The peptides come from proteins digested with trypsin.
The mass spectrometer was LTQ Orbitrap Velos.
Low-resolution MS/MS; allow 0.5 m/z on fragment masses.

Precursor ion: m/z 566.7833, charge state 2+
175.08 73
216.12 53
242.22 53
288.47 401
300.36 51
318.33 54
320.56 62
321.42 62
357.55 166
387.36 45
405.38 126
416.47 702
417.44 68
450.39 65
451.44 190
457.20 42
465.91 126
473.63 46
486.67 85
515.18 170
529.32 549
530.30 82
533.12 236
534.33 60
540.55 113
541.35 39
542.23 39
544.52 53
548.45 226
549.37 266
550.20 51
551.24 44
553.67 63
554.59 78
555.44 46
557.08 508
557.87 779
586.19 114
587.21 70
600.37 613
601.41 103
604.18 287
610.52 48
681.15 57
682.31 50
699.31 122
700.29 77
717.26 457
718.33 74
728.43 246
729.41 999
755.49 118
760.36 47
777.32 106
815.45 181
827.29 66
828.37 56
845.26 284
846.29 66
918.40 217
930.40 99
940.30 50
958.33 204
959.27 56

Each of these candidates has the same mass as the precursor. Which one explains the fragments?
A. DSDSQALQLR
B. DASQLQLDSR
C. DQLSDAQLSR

Chosen: A (DSDSQALQLR). Matching b and y ions: 17 for A, 4 for B and 3 for C.

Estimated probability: 0.99
Peak identities:
- prec-H2O++, 557.87
- y5, 600.37
- y4, 529.32
- b7, 717.26
- b6, 604.18
- b8, 845.26
- y6, 728.43
- b5, 533.12
- b9, 958.33
- y7, 815.45
- b5-H2O, 515.18
- y8++, 465.91
- b7-H2O, 699.31
- b6-H2O, 586.19
- y5 isotope, 601.41
- y8, 930.40
- y4 isotope, 530.30
- b7 isotope, 718.33
- b8-H2O, 827.29
- b8 isotope, 846.29
- b9 isotope, 959.27